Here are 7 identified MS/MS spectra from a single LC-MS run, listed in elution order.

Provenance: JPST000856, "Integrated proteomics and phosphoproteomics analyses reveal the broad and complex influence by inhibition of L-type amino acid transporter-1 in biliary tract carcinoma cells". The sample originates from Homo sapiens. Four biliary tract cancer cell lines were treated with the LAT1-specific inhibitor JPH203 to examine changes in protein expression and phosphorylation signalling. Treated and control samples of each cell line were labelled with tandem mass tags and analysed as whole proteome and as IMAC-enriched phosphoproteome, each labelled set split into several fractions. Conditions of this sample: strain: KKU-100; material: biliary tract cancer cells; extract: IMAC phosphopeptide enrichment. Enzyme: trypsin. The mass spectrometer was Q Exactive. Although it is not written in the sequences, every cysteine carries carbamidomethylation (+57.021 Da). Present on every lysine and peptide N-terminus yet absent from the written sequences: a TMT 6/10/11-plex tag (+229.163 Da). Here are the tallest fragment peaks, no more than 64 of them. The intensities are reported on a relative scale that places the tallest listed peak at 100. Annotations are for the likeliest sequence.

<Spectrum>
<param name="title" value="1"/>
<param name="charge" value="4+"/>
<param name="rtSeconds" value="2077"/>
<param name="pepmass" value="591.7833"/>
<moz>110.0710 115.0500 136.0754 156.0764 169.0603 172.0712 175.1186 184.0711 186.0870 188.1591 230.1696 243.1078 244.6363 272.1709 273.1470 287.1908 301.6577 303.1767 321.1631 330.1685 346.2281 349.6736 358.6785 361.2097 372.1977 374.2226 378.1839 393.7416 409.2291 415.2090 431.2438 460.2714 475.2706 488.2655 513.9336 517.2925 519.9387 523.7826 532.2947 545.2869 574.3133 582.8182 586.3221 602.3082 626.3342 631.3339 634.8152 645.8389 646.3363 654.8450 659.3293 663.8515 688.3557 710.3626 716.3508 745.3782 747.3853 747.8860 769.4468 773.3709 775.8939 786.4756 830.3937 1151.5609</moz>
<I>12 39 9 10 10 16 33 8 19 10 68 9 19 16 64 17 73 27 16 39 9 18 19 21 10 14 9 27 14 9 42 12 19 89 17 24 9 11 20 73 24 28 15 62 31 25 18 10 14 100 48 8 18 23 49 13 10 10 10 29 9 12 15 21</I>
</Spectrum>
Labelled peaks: 115.0500 [internal GG], 136.0754 [Imm-Y], 172.0712 [internal GGG], 175.1186 [y1], 186.0870 [internal GQ], 230.1696 [whole tag], 243.1078 [internal GGQ], 287.1908 [b1], 303.1767 [y2], 346.2281 [a2], 372.1977 [y3-H3PO4], 374.2226 [b2], 393.7416 [y5-H3PO4^2], 431.2438 [b3], 460.2714 [a4], 475.2706 [y6-H3PO4^2], 488.2655 [b4], 517.2925 [a5], 532.2947 [y7-H3PO4^2], 545.2869 [b5], 574.3133 [a6], 582.8182 [y8-H3PO4^2], 602.3082 [b6], 626.3342 [y9-H3PO4^2], 631.3339 [a7], 654.8450 [y10-H3PO4^2], 659.3293 [b7], 688.3557 [a8], 716.3508 [b8], 745.3782 [a9], 747.3853 [y12-H3PO4^2], 747.8860 [y12-H3PO4^2 13C], 773.3709 [b9], 775.8939 [y13-H3PO4^2], 786.4756 [y5-H3PO4], 830.3937 [b10]
Peptide: GSGGGGGGGGQGSTNYGKS[Phospho]QR
Estimated confidence: almost certain
Mods: phosphorylation on S19

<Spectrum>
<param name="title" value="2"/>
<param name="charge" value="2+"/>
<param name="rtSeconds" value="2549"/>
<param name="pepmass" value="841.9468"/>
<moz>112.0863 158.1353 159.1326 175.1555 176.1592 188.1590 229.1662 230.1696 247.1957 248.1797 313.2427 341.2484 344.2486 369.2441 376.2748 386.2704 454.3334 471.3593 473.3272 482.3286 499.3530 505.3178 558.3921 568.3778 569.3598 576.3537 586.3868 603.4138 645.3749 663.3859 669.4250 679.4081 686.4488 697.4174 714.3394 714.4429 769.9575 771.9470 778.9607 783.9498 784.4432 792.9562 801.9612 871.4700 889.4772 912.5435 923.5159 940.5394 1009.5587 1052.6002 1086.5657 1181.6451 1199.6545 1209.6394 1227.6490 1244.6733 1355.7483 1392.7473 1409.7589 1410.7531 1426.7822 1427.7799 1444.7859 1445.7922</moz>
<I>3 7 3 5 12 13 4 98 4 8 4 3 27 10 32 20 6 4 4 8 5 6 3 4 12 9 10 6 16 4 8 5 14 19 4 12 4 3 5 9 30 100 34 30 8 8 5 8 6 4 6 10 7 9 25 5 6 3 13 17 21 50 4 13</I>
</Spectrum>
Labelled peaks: 112.0863 [Imm-R-NH3], 230.1696 [whole tag], 376.2748 [y1], 386.2704 [b1], 471.3593 [a2], 482.3286 [b2-NH3], 499.3530 [b2], 505.3178 [y2], 558.3921 [a3], 568.3778 [b3-H2O], 569.3598 [b3-NH3], 576.3537 [y3], 586.3868 [b3], 645.3749 [y4-H3PO4], 686.4488 [a4], 697.4174 [b4-NH3], 714.4429 [b4], 792.9562 [precursor-H3PO4^2], 871.4700 [y6-H3PO4], 912.5435 [a6], 923.5159 [b6-NH3], 940.5394 [b6], 1009.5587 [b7-H3PO4], 1086.5657 [y8-H3PO4], 1199.6545 [y9-H3PO4], 1209.6394 [b9-H3PO4]
Peptide: RLSQPES[Phospho]AEK
Estimated confidence: almost certain
Mods: phosphorylation on S7
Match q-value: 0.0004

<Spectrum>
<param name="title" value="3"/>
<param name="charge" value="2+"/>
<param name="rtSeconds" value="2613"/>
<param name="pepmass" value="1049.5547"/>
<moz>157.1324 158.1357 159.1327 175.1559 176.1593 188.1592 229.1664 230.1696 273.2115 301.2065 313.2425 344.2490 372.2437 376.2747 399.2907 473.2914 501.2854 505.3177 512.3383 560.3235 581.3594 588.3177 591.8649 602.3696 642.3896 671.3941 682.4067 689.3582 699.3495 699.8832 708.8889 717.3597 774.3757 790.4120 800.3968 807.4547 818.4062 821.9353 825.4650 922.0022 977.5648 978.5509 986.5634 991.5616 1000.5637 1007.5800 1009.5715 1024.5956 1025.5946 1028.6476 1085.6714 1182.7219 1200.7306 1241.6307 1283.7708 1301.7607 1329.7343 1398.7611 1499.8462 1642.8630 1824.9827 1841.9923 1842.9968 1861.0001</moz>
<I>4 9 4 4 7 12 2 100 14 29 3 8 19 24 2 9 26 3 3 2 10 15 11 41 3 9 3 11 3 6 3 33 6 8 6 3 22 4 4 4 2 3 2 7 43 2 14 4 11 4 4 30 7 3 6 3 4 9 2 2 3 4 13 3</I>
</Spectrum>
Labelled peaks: 230.1696 [whole tag], 273.2115 [a1], 301.2065 [b1], 344.2490 [a2], 372.2437 [b2], 376.2747 [y1], 473.2914 [a3], 501.2854 [b3], 505.3177 [y2], 512.3383 [internal PGK], 560.3235 [a4], 588.3177 [b4], 591.8649 [y7-H3PO4^2], 602.3696 [y3], 642.3896 [y8-H3PO4^2], 671.3941 [y4-H3PO4], 699.3495 [b5-H2O], 699.8832 [b10-H3PO4^2], 717.3597 [b5], 790.4120 [y10-H2O^2], 800.3968 [b6-H2O], 818.4062 [b6], 1000.5637 [precursor-H3PO4^2], 1028.6476 [y5-H3PO4], 1085.6714 [y6-H3PO4], 1182.7219 [y7-H3PO4], 1283.7708 [y8-H3PO4], 1329.7343 [b9], 1398.7611 [b10-H3PO4], 1499.8462 [y10-H3PO4]
Peptide: AAESETPGKS[Phospho]PEK
Estimated confidence: almost certain
Mods: phosphorylation on S10
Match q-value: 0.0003

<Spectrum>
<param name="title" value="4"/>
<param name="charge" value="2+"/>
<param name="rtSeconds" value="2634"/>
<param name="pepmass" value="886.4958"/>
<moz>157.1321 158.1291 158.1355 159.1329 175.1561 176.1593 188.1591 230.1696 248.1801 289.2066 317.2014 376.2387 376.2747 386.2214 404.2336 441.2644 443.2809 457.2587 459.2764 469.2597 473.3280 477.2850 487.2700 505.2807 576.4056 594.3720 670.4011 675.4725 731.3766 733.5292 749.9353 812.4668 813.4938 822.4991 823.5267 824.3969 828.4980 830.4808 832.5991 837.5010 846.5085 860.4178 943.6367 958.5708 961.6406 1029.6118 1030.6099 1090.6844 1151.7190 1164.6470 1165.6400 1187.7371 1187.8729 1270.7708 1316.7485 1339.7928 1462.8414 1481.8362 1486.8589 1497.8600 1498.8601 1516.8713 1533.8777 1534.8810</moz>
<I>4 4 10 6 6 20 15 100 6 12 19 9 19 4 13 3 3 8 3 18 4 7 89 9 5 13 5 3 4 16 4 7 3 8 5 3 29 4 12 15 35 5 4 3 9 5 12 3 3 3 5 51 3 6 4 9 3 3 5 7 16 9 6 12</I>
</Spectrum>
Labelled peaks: 230.1696 [whole tag], 289.2066 [a1], 317.2014 [b1], 376.2387 [a2], 376.2747 [y1], 386.2214 [b2-H2O], 404.2336 [b2], 487.2700 [b3-H3PO4], 594.3720 [y6^2], 733.5292 [y2], 812.4668 [internal PEEVK], 832.5991 [y3], 837.5010 [precursor-H3PO4^2], 943.6367 [y4-H2O], 961.6406 [y4], 1090.6844 [y5], 1187.7371 [y6], 1270.7708 [y7-H3PO4]
Peptide: SST[Phospho]PEEVKK
Estimated confidence: almost certain
Mods: phosphorylation on T3
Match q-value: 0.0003

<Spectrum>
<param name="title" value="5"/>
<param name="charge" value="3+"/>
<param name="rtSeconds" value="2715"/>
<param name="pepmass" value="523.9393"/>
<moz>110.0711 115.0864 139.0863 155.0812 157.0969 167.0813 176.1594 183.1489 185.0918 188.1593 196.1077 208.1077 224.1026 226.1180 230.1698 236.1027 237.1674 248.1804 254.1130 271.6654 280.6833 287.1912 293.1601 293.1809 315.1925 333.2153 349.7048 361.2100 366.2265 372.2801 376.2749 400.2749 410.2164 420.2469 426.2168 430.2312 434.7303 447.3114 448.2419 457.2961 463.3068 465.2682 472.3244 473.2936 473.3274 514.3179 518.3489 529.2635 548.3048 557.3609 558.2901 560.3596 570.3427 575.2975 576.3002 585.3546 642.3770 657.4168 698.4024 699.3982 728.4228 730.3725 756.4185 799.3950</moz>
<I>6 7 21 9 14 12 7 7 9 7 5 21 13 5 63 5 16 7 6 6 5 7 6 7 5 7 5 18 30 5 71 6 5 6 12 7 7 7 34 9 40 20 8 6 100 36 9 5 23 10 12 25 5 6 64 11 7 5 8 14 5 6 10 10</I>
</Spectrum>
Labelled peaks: 230.1698 [whole tag], 280.6833 [y3^2], 287.1912 [b1], 315.1925 [y4-H3PO4^2], 372.2801 [a2], 376.2749 [y1], 400.2749 [b2], 457.2961 [b3], 463.3068 [y2], 514.3179 [b4], 557.3609 [a5], 560.3596 [y3], 585.3546 [b5], 642.3770 [b6], 699.3982 [b7], 728.4228 [a8], 756.4185 [b8]
Peptide: GLGGAGGGSS[Phospho]PSK
Estimated confidence: highly likely
Runners-up: GLGGAGGGS[Phospho]SPSK (less likely)
Same sequence; the site is what is uncertain.
Mods: phosphorylation on S10

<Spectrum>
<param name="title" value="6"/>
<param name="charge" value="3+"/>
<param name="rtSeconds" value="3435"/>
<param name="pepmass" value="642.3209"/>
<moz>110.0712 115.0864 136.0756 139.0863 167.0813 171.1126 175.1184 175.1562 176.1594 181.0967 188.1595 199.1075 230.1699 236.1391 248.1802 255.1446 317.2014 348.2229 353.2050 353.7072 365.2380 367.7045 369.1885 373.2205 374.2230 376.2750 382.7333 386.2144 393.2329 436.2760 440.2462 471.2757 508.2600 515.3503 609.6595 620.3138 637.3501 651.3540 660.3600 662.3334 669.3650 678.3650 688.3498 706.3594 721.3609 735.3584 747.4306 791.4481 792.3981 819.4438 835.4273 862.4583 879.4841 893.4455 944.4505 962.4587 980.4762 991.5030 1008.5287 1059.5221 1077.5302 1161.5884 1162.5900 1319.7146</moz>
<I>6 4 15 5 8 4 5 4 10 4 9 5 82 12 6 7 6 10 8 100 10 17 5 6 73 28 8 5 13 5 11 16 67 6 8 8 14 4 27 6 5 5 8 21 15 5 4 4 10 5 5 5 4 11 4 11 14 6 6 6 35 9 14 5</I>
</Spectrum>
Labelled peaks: 136.0756 [Imm-Y], 230.1699 [whole tag], 348.2229 [y3^2], 365.2380 [a1], 376.2750 [y1], 382.7333 [y4-H3PO4^2], 393.2329 [b1], 440.2462 [y5-H3PO4^2], 508.2600 [b2], 515.3503 [y2-NH3], 609.6595 [precursor-H3PO4^3], 660.3600 [y9-H3PO4^2], 678.3650 [a4], 688.3498 [b4-H2O], 706.3594 [b4], 791.4481 [a5], 819.4438 [b5], 879.4841 [y5-H3PO4], 1008.5287 [y6-H3PO4], 1319.7146 [y9-H3PO4]
Peptide: YDPTIEDS[Phospho]YRK
Estimated confidence: almost certain
Mods: phosphorylation on S8
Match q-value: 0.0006

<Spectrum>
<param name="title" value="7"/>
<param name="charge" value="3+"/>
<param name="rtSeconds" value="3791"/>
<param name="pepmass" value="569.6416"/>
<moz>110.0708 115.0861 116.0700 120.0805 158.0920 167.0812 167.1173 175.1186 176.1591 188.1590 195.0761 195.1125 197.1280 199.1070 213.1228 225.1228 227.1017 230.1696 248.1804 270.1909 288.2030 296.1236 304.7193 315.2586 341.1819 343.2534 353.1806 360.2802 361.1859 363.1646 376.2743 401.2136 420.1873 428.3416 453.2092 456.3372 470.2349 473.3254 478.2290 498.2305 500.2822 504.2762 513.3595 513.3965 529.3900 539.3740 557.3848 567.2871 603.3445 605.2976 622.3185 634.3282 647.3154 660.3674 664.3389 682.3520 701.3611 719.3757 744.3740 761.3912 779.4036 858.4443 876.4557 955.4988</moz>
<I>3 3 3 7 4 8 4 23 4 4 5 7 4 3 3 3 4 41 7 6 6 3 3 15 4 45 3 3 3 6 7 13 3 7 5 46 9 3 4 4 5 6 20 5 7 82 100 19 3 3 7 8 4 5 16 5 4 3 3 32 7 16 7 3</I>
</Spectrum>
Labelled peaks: 158.0920 [y1-NH3], 167.1173 [internal PP-CO], 175.1186 [y1], 195.1125 [internal PP], 199.1070 [internal TP], 227.1017 [internal PE], 230.1696 [whole tag], 315.2586 [a1], 343.2534 [b1], 401.2136 [y3], 428.3416 [a2], 456.3372 [b2], 470.2349 [y4-H3PO4], 529.3900 [a3], 539.3740 [b3-H2O], 557.3848 [b3], 567.2871 [y5-H3PO4], 664.3389 [y6-H3PO4], 761.3912 [y7-H3PO4], 858.4443 [y8-H3PO4], 955.4988 [y9-H3PO4]
Peptide: LITPPPPPPS[Phospho]PER
Estimated confidence: almost certain
Mods: phosphorylation on S10